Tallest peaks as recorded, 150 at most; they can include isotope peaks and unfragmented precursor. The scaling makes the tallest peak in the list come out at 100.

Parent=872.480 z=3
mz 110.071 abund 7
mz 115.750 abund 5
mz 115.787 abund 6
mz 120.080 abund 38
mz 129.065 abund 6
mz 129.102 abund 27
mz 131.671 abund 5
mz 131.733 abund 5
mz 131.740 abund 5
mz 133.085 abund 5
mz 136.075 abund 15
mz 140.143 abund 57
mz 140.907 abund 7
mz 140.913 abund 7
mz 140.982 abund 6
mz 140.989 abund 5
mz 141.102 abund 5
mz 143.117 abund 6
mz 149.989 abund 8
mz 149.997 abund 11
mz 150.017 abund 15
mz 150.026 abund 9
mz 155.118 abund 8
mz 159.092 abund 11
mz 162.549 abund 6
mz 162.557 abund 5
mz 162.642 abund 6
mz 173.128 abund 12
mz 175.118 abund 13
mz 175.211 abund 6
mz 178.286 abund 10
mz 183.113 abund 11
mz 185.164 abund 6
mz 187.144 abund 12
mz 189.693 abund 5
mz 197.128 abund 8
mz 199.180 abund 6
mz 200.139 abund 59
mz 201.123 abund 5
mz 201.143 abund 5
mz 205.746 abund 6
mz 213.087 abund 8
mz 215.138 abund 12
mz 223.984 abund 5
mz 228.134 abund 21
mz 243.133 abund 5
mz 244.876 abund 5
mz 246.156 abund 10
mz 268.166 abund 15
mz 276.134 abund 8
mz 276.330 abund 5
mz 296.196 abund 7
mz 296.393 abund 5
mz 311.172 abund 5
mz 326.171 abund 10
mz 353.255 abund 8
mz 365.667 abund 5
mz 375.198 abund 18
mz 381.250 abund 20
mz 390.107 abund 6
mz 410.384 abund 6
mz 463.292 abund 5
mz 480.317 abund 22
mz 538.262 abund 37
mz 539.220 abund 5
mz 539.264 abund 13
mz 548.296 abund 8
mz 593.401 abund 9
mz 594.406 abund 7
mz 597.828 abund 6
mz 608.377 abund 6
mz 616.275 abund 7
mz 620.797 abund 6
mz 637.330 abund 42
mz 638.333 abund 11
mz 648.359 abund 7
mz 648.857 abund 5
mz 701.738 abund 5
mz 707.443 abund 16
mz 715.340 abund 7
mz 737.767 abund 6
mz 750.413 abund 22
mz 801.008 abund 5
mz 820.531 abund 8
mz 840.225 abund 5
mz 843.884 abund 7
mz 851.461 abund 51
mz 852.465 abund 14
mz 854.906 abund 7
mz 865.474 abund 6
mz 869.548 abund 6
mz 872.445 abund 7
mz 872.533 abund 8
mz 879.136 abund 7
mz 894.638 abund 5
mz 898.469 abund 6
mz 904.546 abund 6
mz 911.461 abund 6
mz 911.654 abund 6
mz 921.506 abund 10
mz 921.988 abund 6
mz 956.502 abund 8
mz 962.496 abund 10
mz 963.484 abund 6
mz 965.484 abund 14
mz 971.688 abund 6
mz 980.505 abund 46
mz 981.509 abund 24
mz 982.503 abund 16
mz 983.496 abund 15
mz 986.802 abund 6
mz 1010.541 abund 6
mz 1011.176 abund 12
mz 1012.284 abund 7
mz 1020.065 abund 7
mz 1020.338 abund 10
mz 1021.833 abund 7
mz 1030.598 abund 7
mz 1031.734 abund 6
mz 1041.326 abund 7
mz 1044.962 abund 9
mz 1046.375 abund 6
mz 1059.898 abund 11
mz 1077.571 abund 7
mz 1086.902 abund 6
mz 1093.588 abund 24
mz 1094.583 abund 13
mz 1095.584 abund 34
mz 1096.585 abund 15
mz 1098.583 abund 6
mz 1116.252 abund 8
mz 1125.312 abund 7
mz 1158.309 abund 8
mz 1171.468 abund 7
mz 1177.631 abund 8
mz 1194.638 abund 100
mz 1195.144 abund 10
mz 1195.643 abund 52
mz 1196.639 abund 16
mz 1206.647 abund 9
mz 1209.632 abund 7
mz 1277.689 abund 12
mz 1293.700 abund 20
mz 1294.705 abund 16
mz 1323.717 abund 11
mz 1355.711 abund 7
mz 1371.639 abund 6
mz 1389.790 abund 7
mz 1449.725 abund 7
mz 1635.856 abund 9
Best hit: NIPGLLVLC(+57.02)DNLVTLETLVYEAR, probability 0.99
Monoisotopic mass: 2614.4040 Da
Matched intensity: 51%
Bond coverage: 18 of 22
Source protein: NBAS subunit of NRZ tethering complex (NBAS, A2RRP1)
Order taken from the database: N1-I2, P3-L6
Peaks accounted for:
mz,ion
1194.638,y10
200.139,a2
1195.643,y10 isotope
851.461,y7
980.505,y8
637.330,y5
538.262,y4
1095.584,b10
981.509,y8 isotope
1093.588,y9
750.413,y6
480.317,int PGLLV
228.134,b2
381.250,int IPGL
1293.700,y11
375.198,y3
1294.705,y11 isotope
707.443,b7
1196.639,y10 2nd isotope
1096.585,b10 isotope
136.075,immonium Y
268.166,int IPG
852.465,y7 isotope
1094.583,y9 isotope
539.264,y4 isotope
175.118,y1
187.144,int TL-28
215.138,int TL
173.128,int VT-28
183.113,int VT-18
638.333,y5 isotope
962.496,y8-18
246.156,y2
593.401,int PGLLVL
1635.856,y14
820.531,b8
197.128,int TL-18
1209.632,b11
1077.571,b10-18
608.377,b6
390.107,int C(+57.02)DN
963.484,y8-17
201.143,a2 isotope
243.133,int LE
201.123,int VT

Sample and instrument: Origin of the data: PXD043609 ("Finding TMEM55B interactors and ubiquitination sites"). Sample: Homo sapiens. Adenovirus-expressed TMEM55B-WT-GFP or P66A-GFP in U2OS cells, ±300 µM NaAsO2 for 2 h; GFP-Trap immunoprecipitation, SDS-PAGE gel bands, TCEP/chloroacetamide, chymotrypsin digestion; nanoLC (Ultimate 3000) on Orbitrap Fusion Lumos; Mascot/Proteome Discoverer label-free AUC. The sample: strain: U2OS; material: cells; genotype: overexpression of TMEM55B-GFP; extract: GFP immunoprecipitation, gel bands. These are HCD spectra acquired on Orbitrap Fusion Lumos.